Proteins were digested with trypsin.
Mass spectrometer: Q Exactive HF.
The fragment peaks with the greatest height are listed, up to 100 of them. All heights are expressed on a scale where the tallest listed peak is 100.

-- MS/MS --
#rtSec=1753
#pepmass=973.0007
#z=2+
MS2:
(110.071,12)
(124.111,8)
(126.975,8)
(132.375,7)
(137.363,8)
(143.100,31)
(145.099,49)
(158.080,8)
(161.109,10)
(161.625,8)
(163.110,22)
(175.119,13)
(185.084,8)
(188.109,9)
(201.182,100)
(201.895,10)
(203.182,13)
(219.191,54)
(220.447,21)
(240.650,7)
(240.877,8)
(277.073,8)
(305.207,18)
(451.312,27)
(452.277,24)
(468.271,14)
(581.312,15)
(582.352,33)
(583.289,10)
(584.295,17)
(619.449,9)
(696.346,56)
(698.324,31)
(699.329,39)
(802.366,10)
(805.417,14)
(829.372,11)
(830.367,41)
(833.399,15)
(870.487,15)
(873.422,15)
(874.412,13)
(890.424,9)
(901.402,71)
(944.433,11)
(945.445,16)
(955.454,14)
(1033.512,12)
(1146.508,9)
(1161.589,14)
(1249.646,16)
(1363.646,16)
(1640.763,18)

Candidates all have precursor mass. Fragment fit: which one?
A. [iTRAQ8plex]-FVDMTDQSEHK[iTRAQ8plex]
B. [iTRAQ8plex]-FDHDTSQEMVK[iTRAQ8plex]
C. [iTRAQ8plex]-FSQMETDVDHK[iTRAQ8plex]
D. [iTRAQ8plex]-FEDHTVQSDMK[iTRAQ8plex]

The answer is D, [iTRAQ8plex]-FEDHTVQSDMK[iTRAQ8plex]. Ion types: b and y; matched: 2 for A, 3 for B, 2 for C and 9 for D.

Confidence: secure
Ions assigned:
110.071	H immonium
305.207	tag ion
451.312	y1
452.277	b1
581.312	b2
582.352	y2
696.346	b3
833.399	b4
1033.512	b6
1161.589	b7
1249.646	y8
1363.646	b9